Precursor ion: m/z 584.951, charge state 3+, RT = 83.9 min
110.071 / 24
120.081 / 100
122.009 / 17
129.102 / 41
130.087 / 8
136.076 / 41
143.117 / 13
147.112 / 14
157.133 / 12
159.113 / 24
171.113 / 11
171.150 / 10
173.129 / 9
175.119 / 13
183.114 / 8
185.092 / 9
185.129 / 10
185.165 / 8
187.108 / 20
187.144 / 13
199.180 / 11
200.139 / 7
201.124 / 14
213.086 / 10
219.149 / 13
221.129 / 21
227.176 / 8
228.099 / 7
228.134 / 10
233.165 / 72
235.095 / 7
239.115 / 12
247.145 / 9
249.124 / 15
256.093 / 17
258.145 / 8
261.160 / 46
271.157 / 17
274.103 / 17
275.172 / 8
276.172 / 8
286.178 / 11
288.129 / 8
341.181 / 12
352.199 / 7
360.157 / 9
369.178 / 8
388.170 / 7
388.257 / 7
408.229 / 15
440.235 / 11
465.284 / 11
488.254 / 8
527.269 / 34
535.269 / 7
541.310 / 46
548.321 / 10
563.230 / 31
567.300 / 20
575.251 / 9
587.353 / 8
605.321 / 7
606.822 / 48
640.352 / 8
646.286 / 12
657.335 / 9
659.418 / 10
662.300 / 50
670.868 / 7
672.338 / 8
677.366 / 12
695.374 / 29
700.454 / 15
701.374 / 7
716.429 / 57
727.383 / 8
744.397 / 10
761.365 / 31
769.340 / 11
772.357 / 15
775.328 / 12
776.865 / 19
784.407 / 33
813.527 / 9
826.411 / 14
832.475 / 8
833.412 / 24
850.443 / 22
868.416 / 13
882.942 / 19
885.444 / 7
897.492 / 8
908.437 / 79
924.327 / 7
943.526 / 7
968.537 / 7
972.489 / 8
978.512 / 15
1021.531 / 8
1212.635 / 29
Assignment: QVAEM(+15.99)AEC(+45.99)IGSALIQK
Confidence in the match: probable, 90%
PTMs: oxidation on M5 and methylthio (MMTS) blocking on C8
Formula: C72H125N19O25S3
Calculated monoisotopic mass: 1751.8256 Da
Intensity explained: 13%
Protein: Long-chain-fatty-acid--CoA ligase 1 (Acsl1, P18163)
Protein positions: 126-141
Neutral mass: 1751.831 Da
Interpreted peaks: y1-H2O = 129.102 | y1-NH3 = 130.087 | y1 = 147.112 | a2 = 200.139 | b2 = 228.134 | y2-NH3 = 258.145 | y2 = 275.172 | y3 = 388.257 | b5 = 575.251 | b6 = 646.286 | y6 = 659.418 | y7 = 716.429 | b7 = 775.328 | b8 = 924.327 | y9 = 978.512

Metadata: The sample originates from Rattus norvegicus. Sample details: strain: BXH6 recombinant inbred; material: liver; genotype: wild type. Protease: trypsin. Data were collected with HCD fragmentation on Orbitrap Exploris 480.